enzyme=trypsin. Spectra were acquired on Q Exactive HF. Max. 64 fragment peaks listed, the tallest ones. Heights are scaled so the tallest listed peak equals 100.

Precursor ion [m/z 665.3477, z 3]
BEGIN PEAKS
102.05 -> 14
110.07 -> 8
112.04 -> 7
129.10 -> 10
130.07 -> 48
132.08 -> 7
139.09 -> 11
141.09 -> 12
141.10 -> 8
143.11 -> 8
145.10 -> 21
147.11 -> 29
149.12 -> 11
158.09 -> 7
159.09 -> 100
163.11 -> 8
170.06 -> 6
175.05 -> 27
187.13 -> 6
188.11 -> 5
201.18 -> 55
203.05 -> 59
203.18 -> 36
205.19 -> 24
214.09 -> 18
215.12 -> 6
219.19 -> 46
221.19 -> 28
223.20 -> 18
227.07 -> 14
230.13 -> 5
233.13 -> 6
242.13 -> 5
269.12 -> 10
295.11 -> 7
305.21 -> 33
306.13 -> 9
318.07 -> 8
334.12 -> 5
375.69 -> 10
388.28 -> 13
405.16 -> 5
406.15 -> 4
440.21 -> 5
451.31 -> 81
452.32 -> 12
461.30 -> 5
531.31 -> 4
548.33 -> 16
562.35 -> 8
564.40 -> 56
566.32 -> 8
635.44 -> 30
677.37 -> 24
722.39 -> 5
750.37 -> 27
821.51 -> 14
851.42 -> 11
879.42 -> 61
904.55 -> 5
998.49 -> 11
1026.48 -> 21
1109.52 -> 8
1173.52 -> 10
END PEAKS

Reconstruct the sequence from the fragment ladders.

The precursor ion at m/z 665.3477 carries charge 3+, so its neutral mass is 1993.021 Da.

y ladder, read from the C-terminal end, beginning with water plus a proton (19.018):
y1 451.31: +432.29 = K(+304.21)
y2 564.40: +113.09 = L/I
y3 635.44: +71.04 = A
y4 821.51: +186.07 = W
Going from the last y ion to the whole peptide (MH+): 1172.52 = a gap (residues unknown)

b series (read from the N-terminus; start 1.007, a proton):
b ion 203.05: +202.04 = tentatively D + S, order unknown
b ion 318.07: +115.02 = D
b ion 750.37: +432.30 = K(+304.21)
b ion 879.42: +129.05 = E
b ion 1026.48: +147.06 = F
b ion 1173.52: +147.04 = M(+15.99)

Reading, N- to C-terminus: <gap 202.04>DK(+304.21)EFM(+15.99)WALK(+304.21) (unresolved stretches are given as masses). Any L could be I.

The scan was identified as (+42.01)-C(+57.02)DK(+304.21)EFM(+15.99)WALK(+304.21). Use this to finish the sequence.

- (+42.01)-C(+57.02): calculated 202.041, observed 202.04
Peptide mass: 1993.026 Da (calculated).

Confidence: 99%
Annotated peaks:
ion	m/z
Imm-E	102.05
Imm-W	159.09
a1	175.05
b1	203.05
internal FM(+15.99)	295.11
internal M(+15.99)W-CO	306.13
b2	318.07
internal M(+15.99)W	334.12
b3++	375.69
internal M(+15.99)WA	405.16
b4++	440.21
y1	451.31
internal DK(+304.21)	548.33
internal K(+304.21)E	562.35
y2	564.40
y3	635.44
internal DK(+304.21)E	677.37
b3	750.37
y4	821.51
a4	851.42
b4	879.42
y5-CH4SO	904.55
a5	998.49
b5	1026.48
b6-CH4SO	1109.52
b6	1173.52